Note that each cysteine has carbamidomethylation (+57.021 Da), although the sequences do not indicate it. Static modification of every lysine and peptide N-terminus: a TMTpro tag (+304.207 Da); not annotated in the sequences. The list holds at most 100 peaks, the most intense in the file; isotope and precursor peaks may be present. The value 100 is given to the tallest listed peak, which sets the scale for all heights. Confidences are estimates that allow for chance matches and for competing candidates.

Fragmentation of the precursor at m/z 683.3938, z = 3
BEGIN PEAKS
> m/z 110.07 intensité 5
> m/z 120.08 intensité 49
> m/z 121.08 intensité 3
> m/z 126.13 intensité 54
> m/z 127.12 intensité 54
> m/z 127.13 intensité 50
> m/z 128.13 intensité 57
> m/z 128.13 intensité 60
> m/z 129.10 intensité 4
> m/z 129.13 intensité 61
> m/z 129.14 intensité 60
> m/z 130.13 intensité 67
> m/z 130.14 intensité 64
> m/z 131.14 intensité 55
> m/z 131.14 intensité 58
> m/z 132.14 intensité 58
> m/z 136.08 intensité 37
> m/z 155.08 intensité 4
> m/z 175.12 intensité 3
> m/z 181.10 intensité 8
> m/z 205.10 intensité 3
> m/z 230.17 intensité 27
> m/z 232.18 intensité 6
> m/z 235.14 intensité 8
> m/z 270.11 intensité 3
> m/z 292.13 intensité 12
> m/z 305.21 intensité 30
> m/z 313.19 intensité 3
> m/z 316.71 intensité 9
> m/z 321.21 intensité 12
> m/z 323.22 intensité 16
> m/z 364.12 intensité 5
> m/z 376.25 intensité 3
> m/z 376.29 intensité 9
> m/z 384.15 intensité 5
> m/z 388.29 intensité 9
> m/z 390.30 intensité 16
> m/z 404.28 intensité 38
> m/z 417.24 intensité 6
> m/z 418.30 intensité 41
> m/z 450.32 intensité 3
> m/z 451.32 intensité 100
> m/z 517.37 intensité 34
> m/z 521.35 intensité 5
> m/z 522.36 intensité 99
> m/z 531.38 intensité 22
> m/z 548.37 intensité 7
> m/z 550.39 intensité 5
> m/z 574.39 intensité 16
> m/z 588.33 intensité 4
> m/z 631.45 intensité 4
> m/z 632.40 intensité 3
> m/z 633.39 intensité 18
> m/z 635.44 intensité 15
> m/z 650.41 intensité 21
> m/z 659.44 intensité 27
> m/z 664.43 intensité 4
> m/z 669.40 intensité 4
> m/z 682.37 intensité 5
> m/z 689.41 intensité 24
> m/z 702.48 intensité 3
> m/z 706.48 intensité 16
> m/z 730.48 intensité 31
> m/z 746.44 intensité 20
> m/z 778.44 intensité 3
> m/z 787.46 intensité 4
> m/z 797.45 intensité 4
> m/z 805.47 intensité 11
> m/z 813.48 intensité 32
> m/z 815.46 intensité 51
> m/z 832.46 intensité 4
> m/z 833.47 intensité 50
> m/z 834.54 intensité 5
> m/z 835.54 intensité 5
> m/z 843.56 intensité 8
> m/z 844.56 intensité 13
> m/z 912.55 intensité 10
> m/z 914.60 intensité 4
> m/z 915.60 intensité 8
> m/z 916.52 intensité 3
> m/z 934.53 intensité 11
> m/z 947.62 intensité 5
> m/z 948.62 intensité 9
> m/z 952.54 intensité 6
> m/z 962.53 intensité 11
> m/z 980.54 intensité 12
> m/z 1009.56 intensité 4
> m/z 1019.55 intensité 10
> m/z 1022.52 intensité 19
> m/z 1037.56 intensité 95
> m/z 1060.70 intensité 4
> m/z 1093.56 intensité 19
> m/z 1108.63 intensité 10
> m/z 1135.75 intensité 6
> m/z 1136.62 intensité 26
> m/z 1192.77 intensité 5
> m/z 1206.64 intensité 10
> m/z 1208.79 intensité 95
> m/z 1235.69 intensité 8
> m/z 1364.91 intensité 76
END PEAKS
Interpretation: VIGN(deam)GSFGVVYQAK (0.99)
Modified residues: deamidation on N4 | Elemental formula: C82[13C]14H152N18[15N]4O26 | Mass error: -0.2 ppm | Share of listed intensity explained: 70% | Bonds covered: 13 of 13 | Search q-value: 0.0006 | Protein match: Glycogen synthase kinase-3 beta (Gsk3b, Q9WV60) | Location: 61-74 | Precursor neutral mass: 2047.160 Da
Marked peaks: 120.08 F immonium, 121.08 F immonium iso1, 126.13 tag reporter, 127.12 tag reporter, 127.13 tag reporter, 128.13 tag reporter, 128.13 tag reporter, 129.13 tag reporter, 129.14 tag reporter, 130.13 tag reporter, 130.14 tag reporter, 131.14 tag reporter, 131.14 tag reporter, 132.14 tag reporter, 136.08 Y immonium, 205.10 internal FG, 292.13 internal YQ, 305.21 tag ion, 376.29 a1, 404.28 b1, 451.32 y1, 517.37 b2, 522.36 y2, 574.39 b3, 632.40 y3-H2O, 633.39 y3-NH3, 650.41 y3, 689.41 b4, 746.44 b5, 805.47 a6, 813.48 y4, 815.46 b6-H2O, 833.47 b6, 912.55 y5, 952.54 a7, 962.53 b7-H2O, 980.54 b7, 1009.56 a8, 1019.55 b8-H2O, 1037.56 b8, 1108.63 a9, 1136.62 b9, 1235.69 b10

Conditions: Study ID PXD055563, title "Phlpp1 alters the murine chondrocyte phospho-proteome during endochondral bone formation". The sample comes from Mus musculus. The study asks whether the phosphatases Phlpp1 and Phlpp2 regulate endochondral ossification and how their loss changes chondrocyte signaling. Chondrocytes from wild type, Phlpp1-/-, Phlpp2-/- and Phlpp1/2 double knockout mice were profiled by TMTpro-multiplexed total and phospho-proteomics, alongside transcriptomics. Sample details: material: chondrocytes; extract: total protein (unenriched); fraction: 01. The protease used was trypsin. The peptides were measured on Orbitrap Fusion Lumos.